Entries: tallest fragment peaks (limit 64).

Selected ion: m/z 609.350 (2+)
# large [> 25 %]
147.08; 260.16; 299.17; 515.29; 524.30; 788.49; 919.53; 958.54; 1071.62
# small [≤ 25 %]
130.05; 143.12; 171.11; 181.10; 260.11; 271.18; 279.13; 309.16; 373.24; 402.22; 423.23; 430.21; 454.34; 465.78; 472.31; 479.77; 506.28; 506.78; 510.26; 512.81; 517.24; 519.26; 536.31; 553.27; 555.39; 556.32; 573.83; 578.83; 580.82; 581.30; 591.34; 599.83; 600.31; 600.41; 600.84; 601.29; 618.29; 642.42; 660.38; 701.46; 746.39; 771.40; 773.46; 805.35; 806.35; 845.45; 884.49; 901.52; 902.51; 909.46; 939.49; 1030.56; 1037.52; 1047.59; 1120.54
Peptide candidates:
* AVQMSTKVLIQ 99%
Cleavages seen: 10 of 10
Order not shown by the fragments: none
What each peak is: 147.08 y1 +Q | 260.16 y2 +I | 373.24 y3 +L | 472.31 y4 +V | 600.41 y5 +K | 701.46 y6 +T | 788.49 y7 +S | 919.53 y8 +M | 1047.59 y9 +Q | 524.30 y9²⁺ | 573.83 y10²⁺ +V | 171.11 b2 +AV | 299.17 b3 +Q | 430.21 b4 +M | 517.24 b5 +S | 618.29 b6 +T | 746.39 b7 +K | 845.45 b8 +V | 423.23 b8²⁺ | 958.54 b9 +L | 479.77 b9²⁺ | 1071.62 b10 +I | 536.31 b10²⁺ | 130.05 y1-NH3 | 901.52 y8-H2O | 902.51 y8-NH3 | 1030.56 y9-NH3 | 515.29 y9-H2O²⁺ | 143.12 a2 | 271.18 a3 | 402.22 a4 | 600.84 p-NH3²⁺ | 260.11 internal QM | 454.34 internal KVLI

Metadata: The peptide ions were fragmented by HCD. No biological sample was used; the peptides were synthesised.